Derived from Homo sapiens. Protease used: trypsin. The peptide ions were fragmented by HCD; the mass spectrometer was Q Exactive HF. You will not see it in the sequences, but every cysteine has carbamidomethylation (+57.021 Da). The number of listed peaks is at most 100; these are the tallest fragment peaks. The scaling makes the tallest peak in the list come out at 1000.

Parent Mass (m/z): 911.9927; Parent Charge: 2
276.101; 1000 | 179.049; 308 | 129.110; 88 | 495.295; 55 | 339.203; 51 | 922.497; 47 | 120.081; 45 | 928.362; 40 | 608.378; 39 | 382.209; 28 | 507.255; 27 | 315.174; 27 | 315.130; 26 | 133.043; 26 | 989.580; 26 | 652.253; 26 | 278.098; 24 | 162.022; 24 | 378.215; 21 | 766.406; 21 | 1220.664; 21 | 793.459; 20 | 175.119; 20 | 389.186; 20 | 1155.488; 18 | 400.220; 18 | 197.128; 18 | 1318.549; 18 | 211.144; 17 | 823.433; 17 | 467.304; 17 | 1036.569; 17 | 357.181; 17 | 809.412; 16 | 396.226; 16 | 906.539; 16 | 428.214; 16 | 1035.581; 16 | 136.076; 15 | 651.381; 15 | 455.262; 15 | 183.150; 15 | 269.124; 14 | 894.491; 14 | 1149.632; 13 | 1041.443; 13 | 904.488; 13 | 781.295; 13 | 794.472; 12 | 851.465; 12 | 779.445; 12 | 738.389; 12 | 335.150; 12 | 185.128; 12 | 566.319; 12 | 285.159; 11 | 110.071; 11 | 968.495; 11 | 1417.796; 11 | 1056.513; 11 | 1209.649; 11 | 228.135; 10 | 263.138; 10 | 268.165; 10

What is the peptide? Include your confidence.
IAGDAPLQGVLGGALTIPC
Est. probability: 99%

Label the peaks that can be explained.
Imm-C(cam) 133.043, y1 179.049, int(PL-CO) 183.150, b2 185.128, int(PL) 211.144, int(LGG) 228.135, y2 276.101, int(AGDA) 315.130, int(PLQ) 339.203, b4 357.181, y3 389.186, int(PLQG) 396.226, a5 400.220, b5 428.214, int(PLQGV) 495.295, b6-H2O 507.255, int(PLQGVL) 608.378, b8 766.406, b9 823.433, b10-H2O 904.488, b10 922.497, b11 1035.581, b13 1149.632, b14 1220.664